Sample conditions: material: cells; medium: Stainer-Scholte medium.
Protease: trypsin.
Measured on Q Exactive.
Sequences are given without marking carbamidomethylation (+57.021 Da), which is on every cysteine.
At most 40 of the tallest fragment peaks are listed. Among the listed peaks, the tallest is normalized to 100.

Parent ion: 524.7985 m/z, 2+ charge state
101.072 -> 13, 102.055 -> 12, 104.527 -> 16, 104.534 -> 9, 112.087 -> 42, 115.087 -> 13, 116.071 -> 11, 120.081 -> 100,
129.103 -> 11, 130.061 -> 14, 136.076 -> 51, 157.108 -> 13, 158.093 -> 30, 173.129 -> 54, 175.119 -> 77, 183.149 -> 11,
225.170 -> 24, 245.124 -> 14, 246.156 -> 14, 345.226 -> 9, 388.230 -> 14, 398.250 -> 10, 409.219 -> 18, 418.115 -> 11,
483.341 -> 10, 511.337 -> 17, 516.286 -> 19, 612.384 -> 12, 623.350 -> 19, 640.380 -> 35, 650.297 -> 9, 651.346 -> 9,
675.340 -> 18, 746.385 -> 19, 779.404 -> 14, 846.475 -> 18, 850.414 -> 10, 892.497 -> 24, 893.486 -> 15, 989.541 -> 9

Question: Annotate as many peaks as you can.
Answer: {"y1": 175.119, "y3": 409.219, "y5": 651.346, "y6": 779.404, "y7": 892.497, "b3": 398.250, "b4": 511.337, "b5": 640.380, "y1-H2O": 157.108, "y1-NH3": 158.093, "y2-NH3": 245.124, "b5-NH3": 623.350, "a4": 483.341, "a5": 612.384, "precursor-NH3²⁺": 516.286, "imm(Q)": 101.072, "imm(E)": 102.055, "imm(R-NH3)": 112.087, "imm(F)": 120.081}

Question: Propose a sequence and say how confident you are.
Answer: RLQIEFSR - high